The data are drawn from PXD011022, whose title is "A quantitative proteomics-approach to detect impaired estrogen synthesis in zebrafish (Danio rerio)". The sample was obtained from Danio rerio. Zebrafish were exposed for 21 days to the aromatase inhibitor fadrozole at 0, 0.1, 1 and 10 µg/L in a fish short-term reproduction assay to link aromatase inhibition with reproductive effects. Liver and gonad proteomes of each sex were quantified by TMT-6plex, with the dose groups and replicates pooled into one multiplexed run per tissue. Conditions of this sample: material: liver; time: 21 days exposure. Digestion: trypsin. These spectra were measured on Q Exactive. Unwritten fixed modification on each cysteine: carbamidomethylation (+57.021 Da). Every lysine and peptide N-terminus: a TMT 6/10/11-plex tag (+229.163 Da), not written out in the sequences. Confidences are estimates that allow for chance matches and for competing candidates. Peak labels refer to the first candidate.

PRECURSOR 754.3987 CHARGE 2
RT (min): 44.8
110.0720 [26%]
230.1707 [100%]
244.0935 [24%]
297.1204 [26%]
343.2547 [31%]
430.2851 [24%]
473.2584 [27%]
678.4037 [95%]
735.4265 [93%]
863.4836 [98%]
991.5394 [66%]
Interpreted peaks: b1 at 343.2547; b2 at 430.2851; b4 at 678.4037; b5 at 735.4265; b6 at 863.4836; b7 at 991.5394; int NE at 244.0935; intact tag at 230.1707
First choice: LSFTGQQINEAA (99%)
PTMs: only the fixed ones; Calculated mass: 1506.7881 Da; Mass error: -3.5 ppm; Matched intensity: 87%; Backbone bonds with an ion: 6 of 11; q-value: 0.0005; From protein: Betaine--homocysteine S-methyltransferase 1 (bhmt, Q32LQ4); Protein's organism: Danio rerio; Precursor neutral mass: 1506.783 Da; Residues whose order the peaks leave open: F3-T4, I8-A12